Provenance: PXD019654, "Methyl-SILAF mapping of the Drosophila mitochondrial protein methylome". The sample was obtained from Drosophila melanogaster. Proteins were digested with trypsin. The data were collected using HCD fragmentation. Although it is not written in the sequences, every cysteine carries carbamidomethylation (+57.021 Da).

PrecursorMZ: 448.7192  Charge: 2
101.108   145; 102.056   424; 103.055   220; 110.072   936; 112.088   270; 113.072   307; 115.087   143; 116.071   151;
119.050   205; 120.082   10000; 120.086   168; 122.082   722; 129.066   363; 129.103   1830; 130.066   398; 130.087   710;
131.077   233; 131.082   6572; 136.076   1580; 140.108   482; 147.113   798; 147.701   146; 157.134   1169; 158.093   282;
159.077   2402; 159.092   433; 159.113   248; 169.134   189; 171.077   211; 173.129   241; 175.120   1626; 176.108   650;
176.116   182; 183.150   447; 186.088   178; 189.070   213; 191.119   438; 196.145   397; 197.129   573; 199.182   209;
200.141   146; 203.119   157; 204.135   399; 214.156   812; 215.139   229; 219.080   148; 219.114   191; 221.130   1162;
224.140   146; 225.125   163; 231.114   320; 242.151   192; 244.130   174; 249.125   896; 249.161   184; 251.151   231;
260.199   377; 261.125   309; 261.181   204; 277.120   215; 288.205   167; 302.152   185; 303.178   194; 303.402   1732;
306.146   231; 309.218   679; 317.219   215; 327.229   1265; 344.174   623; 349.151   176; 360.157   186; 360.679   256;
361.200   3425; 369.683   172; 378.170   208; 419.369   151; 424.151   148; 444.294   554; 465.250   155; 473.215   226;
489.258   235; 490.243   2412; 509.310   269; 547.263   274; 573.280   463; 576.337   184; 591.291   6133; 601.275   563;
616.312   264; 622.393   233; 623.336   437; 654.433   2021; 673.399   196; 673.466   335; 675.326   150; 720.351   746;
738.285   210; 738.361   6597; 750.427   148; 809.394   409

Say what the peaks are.
175.12 y1 | 361.20 y2 | 490.24 y3 | 591.29 y4 | 738.36 y5 | 369.68 y5²⁺ | 809.39 y6 | 159.08 b2 | 306.15 b3 | 158.09 y1-NH3 | 344.17 y2-NH3 | 473.22 y3-NH3 | 573.28 y4-H2O | 720.35 y5-H2O | 360.68 y5-H2O²⁺ | 131.08 a2 | 191.12 int AF-CO | 219.11 int AF | 221.13 int FT-CO | 231.11 int FT-H2O | 249.13 int FT | 360.16 int FTE-H2O | 378.17 int FTE | 102.06 imm E | 112.09 imm R-NH3 | 120.08 imm F | 159.09 imm W

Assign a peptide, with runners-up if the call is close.
SAFTEWR
Confidence: 0.99

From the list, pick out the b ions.
b2 and b3.

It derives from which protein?
Transmembrane protein 186 (Tmem186, Q059A4), residues 45 to 51.